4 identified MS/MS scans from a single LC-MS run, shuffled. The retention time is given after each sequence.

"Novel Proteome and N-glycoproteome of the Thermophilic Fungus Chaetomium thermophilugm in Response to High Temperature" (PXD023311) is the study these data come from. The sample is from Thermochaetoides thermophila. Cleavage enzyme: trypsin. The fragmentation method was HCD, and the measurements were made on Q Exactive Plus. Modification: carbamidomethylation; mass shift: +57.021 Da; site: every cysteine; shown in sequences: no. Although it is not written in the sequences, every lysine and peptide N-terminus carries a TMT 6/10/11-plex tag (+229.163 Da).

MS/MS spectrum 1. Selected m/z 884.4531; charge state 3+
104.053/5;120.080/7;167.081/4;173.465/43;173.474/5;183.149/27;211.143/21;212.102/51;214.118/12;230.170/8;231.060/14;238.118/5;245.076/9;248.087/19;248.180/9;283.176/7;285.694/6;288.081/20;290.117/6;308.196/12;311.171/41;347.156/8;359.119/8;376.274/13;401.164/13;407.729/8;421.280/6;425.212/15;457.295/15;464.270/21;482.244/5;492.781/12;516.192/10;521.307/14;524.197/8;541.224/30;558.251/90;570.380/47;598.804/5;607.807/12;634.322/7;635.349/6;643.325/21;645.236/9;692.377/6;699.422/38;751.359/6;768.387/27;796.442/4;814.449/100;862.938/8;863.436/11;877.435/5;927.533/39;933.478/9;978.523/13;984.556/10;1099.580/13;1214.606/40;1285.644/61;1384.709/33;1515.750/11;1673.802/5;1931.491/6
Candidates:
#1 NLIEDLGDDAVMGTPIPIPNVND: 0.99
Fragment matches:
| m/z | ion |
|---|---|
| 248.087 | y2+ |
| 347.156 | y3+ |
| 558.251 | y5+ |
| 768.387 | y7+ |
| 978.523 | y9+ |
| 457.295 | b2+ |
| 570.380 | b3+ |
| 699.422 | b4+ |
| 814.449 | b5+ |
| 927.533 | b6+ |
| 984.556 | b7+ |
| 1099.580 | b8+ |
| 1214.606 | b9+ |
| 1285.644 | b10+ |
| 1384.709 | b11+ |
| 1515.750 | b12+ |
| 231.060 | y2-NH3+ |
| 541.224 | y5-NH3+ |
| 751.359 | y7-NH3+ |
| 796.442 | b5-H2O+ |
| 183.149 | internal PI-CO |
| 211.143 | internal PI |
| 212.102 | internal PN |
| 214.118 | internal NV |
| 245.076 | internal ED |
| 288.081 | internal GDD |
| 290.117 | internal MGT |
| 308.196 | internal PIP |
| 311.171 | internal PNV |
| 359.119 | internal GDDA |
| 401.164 | internal DLGD |
| 421.280 | internal PIPI |
| 425.212 | internal PNVN |
| 521.307 | internal PIPNV |
| 635.349 | internal PIPNVN |
| 104.053 | M immonium |
| 230.170 | whole tag |
Retention time: 36.1 min

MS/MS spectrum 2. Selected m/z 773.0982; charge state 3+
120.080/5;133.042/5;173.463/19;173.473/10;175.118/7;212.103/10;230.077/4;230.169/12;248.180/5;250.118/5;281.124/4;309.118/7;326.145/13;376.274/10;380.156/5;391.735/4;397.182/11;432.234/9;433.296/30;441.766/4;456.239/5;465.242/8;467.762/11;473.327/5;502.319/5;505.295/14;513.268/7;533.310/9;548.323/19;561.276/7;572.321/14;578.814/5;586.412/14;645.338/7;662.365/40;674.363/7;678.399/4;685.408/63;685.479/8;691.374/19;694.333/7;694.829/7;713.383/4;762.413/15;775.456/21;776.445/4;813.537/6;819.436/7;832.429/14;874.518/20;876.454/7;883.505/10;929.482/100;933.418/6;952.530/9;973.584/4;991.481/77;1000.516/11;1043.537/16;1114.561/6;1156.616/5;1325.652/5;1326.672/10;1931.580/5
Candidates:
#1 NIDIPTCLSTVVINN(+0.98)GK: 0.99
Fragment matches:
| m/z | ion |
|---|---|
| 376.274 | y1+ |
| 433.296 | y2+ |
| 548.323 | y3+ |
| 662.365 | y4+ |
| 775.456 | y5+ |
| 874.518 | y6+ |
| 973.584 | y7+ |
| 572.321 | b3+ |
| 685.408 | b4+ |
| 883.505 | b6+ |
| 1043.537 | b7+ |
| 1156.616 | b8+ |
| 645.338 | y4-NH3+ |
| 133.042 | C(cam) immonium |
| 230.169 | whole tag |
Retention time: 29.9 min

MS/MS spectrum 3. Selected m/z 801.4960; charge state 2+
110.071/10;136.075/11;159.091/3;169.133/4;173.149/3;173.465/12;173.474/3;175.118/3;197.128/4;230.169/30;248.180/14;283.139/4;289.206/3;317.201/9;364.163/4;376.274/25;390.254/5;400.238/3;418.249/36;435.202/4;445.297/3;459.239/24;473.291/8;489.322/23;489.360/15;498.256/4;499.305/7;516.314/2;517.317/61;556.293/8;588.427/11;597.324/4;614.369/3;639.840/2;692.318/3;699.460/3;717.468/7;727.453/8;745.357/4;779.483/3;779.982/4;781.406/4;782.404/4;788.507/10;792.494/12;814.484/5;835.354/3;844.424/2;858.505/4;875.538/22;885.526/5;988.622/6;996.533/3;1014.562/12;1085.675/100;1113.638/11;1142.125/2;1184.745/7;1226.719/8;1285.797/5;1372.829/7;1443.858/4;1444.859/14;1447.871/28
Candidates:
#1 STVPISAEVLK: 0.99
Fragment matches:
| m/z | ion |
|---|---|
| 376.274 | y1+ |
| 489.360 | y2+ |
| 588.427 | y3+ |
| 717.468 | y4+ |
| 788.507 | y5+ |
| 875.538 | y6+ |
| 988.622 | y7+ |
| 1085.675 | y8+ |
| 1184.745 | y9+ |
| 1285.797 | y10+ |
| 317.201 | b1+ |
| 418.249 | b2+ |
| 517.317 | b3+ |
| 614.369 | b4+ |
| 727.453 | b5+ |
| 814.484 | b6+ |
| 885.526 | b7+ |
| 1014.562 | b8+ |
| 1113.638 | b9+ |
| 1226.719 | b10+ |
| 699.460 | y4-H2O+ |
| 858.505 | y6-NH3+ |
| 400.238 | b2-H2O+ |
| 499.305 | b3-H2O+ |
| 289.206 | a1+ |
| 390.254 | a2+ |
| 489.322 | a3+ |
| 792.494 | precursor-H2O++ |
| 169.133 | internal VP-CO |
| 197.128 | internal VP |
| 498.256 | internal PISAE |
| 597.324 | internal PISAEV |
| 230.169 | whole tag |
Retention time: 23.5 min

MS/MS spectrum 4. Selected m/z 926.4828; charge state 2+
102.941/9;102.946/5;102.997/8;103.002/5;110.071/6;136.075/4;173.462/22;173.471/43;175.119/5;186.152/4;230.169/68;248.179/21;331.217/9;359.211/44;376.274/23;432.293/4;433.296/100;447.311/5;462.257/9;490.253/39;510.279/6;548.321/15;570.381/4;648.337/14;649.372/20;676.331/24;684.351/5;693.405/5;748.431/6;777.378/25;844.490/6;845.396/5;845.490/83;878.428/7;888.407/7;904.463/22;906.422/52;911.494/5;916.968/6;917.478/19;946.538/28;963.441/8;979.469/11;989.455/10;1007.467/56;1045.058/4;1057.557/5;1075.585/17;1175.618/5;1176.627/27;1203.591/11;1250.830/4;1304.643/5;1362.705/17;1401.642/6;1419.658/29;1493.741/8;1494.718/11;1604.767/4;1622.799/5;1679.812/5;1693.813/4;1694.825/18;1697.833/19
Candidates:
#1 EMWTETPVTN(+0.98)GK: 0.99
Fragment matches:
| m/z | ion |
|---|---|
| 376.274 | y1+ |
| 433.296 | y2+ |
| 548.321 | y3+ |
| 649.372 | y4+ |
| 748.431 | y5+ |
| 845.490 | y6+ |
| 946.538 | y7+ |
| 1075.585 | y8+ |
| 1176.627 | y9+ |
| 1362.705 | y10+ |
| 1493.741 | y11+ |
| 359.211 | b1+ |
| 490.253 | b2+ |
| 676.331 | b3+ |
| 777.378 | b4+ |
| 906.422 | b5+ |
| 1007.467 | b6+ |
| 1203.591 | b8+ |
| 1304.643 | b9+ |
| 1419.658 | b10+ |
| 1057.557 | y8-H2O+ |
| 888.407 | b5-H2O+ |
| 989.455 | b6-H2O+ |
| 1401.642 | b10-H2O+ |
| 331.217 | a1+ |
| 462.257 | a2+ |
| 648.337 | a3+ |
| 878.428 | a5+ |
| 979.469 | a6+ |
| 917.478 | precursor-H2O++ |
| 230.169 | whole tag |
Retention time: 23.5 min